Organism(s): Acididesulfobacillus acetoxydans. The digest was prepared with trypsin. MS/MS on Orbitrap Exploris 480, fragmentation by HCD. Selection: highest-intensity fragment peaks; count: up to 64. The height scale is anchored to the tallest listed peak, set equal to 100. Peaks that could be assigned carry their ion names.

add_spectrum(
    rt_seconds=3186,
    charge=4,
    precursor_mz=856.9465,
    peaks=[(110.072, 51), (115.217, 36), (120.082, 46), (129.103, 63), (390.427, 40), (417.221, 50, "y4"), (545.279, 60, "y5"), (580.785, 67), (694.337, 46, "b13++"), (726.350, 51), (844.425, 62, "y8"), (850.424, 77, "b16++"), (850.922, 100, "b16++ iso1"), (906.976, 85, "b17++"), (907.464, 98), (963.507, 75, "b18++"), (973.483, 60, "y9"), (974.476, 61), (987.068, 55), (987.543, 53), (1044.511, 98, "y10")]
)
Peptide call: NMAM[+15.9949]GPALTRQEALQALLVGAEVAEDAIQAGNR (weak) or NM[+15.9949]AMGPALTRQEALQALLVGAEVAEDAIQAGNR (very weak)
Organism: Acididesulfobacillus acetoxydans | Precursor neutral mass: 3423.757 Da